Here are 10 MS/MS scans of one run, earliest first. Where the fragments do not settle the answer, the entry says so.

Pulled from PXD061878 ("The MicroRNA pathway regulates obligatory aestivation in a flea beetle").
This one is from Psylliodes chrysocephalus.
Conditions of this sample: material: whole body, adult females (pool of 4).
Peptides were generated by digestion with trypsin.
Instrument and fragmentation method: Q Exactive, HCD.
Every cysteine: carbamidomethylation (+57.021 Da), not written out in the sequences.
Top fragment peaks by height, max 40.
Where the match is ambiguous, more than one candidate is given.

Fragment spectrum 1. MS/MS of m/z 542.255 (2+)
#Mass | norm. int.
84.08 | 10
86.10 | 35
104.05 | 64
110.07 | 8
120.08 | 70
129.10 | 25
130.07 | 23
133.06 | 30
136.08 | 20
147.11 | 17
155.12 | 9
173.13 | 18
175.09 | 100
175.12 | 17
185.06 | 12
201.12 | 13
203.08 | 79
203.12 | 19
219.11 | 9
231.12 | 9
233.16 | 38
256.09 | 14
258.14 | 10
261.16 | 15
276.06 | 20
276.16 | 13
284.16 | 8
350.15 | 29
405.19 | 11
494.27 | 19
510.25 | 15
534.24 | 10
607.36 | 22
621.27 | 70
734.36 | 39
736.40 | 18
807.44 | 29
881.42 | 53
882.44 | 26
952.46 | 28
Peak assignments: 84.08 is Imm-K-NH3; 86.10 is Imm-L/I; 104.05 is Imm-M; 120.08 is Imm-F; 129.10 is y1-H2O; 147.11 is y1; 258.14 is y2-H2O; 276.16 is y2; 952.46 is y8
Ranking:
#1 MSEIFAEEK [probable]

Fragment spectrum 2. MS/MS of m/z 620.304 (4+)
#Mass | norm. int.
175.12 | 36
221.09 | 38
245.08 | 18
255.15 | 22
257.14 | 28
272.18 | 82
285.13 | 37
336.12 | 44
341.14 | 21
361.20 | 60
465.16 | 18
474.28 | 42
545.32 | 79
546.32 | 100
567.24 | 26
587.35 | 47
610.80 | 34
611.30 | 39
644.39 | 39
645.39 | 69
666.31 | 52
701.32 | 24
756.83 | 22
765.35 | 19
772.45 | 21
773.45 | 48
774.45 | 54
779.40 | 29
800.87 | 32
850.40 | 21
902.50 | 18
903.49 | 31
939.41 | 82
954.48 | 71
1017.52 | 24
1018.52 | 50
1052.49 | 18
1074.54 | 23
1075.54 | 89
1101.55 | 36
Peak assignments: 341.14 is b3; 567.24 is b5; 666.31 is b6; 701.32 is y12^2; 756.83 is y13-NH3^2; 765.35 is y13^2; 779.40 is b7; 800.87 is y14^2; 850.40 is y15^2
Ranking:
#1 PENPEVIVAQGNFEYTDKEGNK [probable]

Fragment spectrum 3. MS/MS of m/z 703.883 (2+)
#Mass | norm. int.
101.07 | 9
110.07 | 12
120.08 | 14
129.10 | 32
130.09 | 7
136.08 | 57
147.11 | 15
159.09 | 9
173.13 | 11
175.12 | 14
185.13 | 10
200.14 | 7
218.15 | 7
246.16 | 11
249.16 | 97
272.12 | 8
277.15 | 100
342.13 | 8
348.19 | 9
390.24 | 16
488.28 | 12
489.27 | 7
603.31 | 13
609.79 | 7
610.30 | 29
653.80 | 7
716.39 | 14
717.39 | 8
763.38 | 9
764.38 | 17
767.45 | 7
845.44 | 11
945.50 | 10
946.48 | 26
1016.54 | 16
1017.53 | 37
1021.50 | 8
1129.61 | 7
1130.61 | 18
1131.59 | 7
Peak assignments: 129.10 is y1-H2O; 130.09 is y1-NH3; 136.08 is Imm-Y; 147.11 is y1; 185.13 is int. IA; 200.14 is y2-H2O; 218.15 is y2; 249.16 is a2; 277.15 is b2; 348.19 is int. YIA; 390.24 is b3; 488.28 is y5; 603.31 is y6; 716.39 is y7; 845.44 is y8; 946.48 is y9; 1017.53 is y10; 1130.61 is y11
Ranking:
#1 LYIATQ[Deamidated]IDGNVAK [confident]

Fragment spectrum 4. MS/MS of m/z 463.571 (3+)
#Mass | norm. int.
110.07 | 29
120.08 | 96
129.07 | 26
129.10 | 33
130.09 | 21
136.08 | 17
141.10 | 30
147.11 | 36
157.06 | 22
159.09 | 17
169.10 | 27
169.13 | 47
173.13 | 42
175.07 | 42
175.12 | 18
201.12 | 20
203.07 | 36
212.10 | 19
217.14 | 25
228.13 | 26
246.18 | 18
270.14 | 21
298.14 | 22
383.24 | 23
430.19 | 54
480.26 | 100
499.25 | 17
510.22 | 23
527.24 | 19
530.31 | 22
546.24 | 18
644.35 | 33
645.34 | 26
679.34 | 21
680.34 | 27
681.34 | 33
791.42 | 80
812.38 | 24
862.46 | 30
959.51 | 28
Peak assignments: 110.07 is Imm-H; 120.08 is Imm-F; 129.10 is y1-H2O; 130.09 is y1-NH3; 141.10 is int. PA-CO; 147.11 is y1; 169.10 is int. PA; 173.13 is int. SI-CO; 175.07 is a2; 201.12 is int. SI; 203.07 is b2; 212.10 is int. NP; 228.13 is int. IN; 246.18 is y2; 298.14 is b3-H2O; 383.24 is y3; 430.19 is b4; 480.26 is y8^2; 499.25 is a5; 510.22 is b5-NH3; 527.24 is b5; 530.31 is y4; 546.24 is int. FNFH; 644.35 is y5; 791.42 is y6; 862.46 is y7; 959.51 is y8
Ranking:
#1 N[Deamidated]SINPAFNFHVK [probable]

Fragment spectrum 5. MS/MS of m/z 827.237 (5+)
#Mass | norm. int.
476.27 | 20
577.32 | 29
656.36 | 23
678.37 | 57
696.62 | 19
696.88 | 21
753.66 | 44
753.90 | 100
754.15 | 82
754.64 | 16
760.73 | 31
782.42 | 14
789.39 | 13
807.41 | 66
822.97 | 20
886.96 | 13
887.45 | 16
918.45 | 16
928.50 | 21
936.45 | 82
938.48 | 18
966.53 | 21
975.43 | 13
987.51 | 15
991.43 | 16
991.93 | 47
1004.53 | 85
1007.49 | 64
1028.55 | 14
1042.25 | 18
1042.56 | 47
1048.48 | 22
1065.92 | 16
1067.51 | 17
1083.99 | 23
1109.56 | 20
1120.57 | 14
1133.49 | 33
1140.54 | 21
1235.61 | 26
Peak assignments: 476.27 is y4; 577.32 is y5; 656.36 is b6; 678.37 is y6; 789.39 is y7-H2O; 807.41 is y7; 822.97 is b14^2; 918.45 is y8-H2O; 928.50 is b24^3; 936.45 is y8; 1004.53 is b26^3; 1007.49 is y9; 1042.56 is b18-NH3^2; 1065.92 is b28^3; 1120.57 is y10; 1235.61 is y11
Ranking:
#1 VVVKDDLKEETLFKPEETSKPQEIIDIAEETTTEVK at M+1 [probable]

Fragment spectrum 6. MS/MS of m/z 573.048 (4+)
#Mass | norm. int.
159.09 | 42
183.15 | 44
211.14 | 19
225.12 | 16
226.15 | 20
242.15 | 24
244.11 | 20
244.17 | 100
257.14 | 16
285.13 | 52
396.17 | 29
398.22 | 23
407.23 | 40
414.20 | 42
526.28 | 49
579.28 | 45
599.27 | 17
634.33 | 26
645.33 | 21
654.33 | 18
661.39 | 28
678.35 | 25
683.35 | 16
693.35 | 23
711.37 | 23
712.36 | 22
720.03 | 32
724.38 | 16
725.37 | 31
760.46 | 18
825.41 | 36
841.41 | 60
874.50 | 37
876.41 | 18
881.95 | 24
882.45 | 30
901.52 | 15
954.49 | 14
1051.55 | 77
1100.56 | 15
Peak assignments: 159.09 is Imm-W; 183.15 is int. PI-CO; 211.14 is int. PI; 225.12 is b2-NH3; 226.15 is y2-H2O; 242.15 is b2; 244.11 is int. GW; 244.17 is y2; 257.14 is int. FH-CO; 285.13 is int. FH; 398.22 is int. FHI; 407.23 is y3; 526.28 is b4; 579.28 is y5; 678.35 is y6; 724.38 is b12^2; 825.41 is y14^2; 841.41 is y7; 881.95 is y15^2; 882.45 is b7; 954.49 is y8; 1051.55 is y9; 1100.56 is b9
Ranking:
#1 LQFHIGWFAHPIYVGDYPK at M+1 [confident]

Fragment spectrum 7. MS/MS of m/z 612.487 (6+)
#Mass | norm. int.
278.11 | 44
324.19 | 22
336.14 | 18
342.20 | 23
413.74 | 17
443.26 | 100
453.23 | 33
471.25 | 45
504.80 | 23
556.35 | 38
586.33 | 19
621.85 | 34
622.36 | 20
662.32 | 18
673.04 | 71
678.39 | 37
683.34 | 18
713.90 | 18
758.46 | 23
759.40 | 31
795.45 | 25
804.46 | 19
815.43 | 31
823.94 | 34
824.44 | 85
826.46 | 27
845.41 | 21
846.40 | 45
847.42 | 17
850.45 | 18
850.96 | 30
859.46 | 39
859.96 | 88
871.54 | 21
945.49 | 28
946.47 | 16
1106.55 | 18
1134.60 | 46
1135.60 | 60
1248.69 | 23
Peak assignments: 342.20 is int. IID; 504.80 is y8^2; 586.33 is y9^2; 621.85 is y10^2; 662.32 is int. PHDQLA; 673.04 is y17^3; 678.39 is y11^2; 713.90 is y12^2; 759.40 is y20^3; 871.54 is y7
Ranking:
#1 FGVQDPEVHSALLSGDPHDQLAIAYHLIIDNKR at M+1 [probable]

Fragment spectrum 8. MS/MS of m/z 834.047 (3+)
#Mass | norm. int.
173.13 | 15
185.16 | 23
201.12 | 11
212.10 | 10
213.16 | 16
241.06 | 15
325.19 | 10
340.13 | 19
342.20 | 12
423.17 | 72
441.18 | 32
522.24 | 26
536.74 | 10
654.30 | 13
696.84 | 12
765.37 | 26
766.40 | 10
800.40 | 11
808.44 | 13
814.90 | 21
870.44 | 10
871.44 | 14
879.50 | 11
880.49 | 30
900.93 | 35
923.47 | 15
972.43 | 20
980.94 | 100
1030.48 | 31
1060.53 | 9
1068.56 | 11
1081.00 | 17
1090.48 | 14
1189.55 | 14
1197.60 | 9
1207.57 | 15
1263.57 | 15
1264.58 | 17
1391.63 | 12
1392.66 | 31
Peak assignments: nothing assigned
Ranking: unidentified

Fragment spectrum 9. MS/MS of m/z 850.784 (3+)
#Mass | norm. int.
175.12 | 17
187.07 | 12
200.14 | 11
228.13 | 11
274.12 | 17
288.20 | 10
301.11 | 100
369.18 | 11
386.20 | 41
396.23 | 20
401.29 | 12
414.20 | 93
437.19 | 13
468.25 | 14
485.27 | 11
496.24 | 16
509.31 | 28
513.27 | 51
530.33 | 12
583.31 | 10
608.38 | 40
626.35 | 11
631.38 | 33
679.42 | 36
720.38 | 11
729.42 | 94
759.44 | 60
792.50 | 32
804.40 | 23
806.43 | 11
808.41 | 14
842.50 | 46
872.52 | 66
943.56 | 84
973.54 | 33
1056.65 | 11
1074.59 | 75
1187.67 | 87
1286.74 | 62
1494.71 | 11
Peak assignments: 175.12 is y1; 288.20 is y2; 396.23 is b4; 401.29 is y3; 414.20 is int. DNLA; 509.31 is b5; 530.33 is y4; 608.38 is b6; 631.38 is y5; 679.42 is b7; 759.44 is y6; 792.50 is b8; 872.52 is y7; 943.56 is y8; 1056.65 is y9; 1494.71 is b14
Ranking:
#1 PGLQLVAIENDDDNLAIQTELIR [confident]

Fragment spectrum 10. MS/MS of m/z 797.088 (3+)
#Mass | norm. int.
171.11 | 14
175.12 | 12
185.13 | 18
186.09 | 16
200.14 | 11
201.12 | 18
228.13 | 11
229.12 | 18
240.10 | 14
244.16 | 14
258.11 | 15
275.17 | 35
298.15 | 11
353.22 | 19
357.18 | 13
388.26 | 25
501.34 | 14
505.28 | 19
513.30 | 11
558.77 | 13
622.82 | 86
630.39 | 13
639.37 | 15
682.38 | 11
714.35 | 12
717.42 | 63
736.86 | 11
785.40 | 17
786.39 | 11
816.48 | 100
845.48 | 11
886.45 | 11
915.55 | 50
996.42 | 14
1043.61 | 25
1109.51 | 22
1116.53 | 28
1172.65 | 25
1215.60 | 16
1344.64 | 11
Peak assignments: 171.11 is int. VA; 200.14 is y2-H2O; 201.12 is y2-NH3; 228.13 is int. QV; 229.12 is int. EV; 240.10 is int. EQ-H2O; 258.11 is int. EQ; 275.17 is y3; 298.15 is b2-NH3; 357.18 is int. VEQ; 388.26 is y4; 501.34 is y5; 513.30 is y10-H2O^2; 558.77 is b10^2; 630.39 is y6; 717.42 is y7; 736.86 is b13^2; 785.40 is b7; 786.39 is b14^2; 816.48 is y8; 886.45 is b8; 915.55 is y9; 1043.61 is y10; 1116.53 is b10; 1172.65 is y11; 1215.60 is b11; 1344.64 is b12
Ranking:
#1 WKGENVATTEVEQVVSEIIGAK at M+2 [confident]